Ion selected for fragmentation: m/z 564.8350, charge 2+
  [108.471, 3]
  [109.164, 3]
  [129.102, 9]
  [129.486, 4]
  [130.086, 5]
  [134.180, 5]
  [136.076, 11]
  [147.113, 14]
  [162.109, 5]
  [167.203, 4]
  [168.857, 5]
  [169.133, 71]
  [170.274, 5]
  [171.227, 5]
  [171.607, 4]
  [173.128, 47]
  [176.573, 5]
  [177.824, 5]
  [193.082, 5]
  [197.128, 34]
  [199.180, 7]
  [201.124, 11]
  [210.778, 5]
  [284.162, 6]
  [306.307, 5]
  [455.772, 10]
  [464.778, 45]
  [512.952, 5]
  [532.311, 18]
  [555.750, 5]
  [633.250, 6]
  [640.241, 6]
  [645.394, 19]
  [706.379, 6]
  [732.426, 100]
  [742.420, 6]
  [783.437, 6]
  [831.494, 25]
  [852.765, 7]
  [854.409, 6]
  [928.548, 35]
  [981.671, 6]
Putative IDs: {"SIPVSIGNLTK": "99%"}
PTMs: none; Precursor error: +0.4 ppm
Assignments: 147.113 = y1, 532.311 = y5, 645.394 = y6, 732.426 = y7, 831.494 = y8, 928.548 = y9, 464.778 = y9++, 201.124 = b2, 129.102 = y1-H2O, 130.086 = y1-NH3, 455.772 = y9-H2O++, 173.128 = a2, 169.133 = PV-CO internal, 197.128 = PV internal, 284.162 = PVS internal

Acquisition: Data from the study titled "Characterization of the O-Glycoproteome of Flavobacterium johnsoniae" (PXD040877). The sample was taken from Flavobacterium johnsoniae UW101. Conditions of this sample: strain: UW101; extract: SDS-PAGE gel bands, trypsin digest. The sample was digested using trypsin. Measured on Orbitrap Fusion Lumos.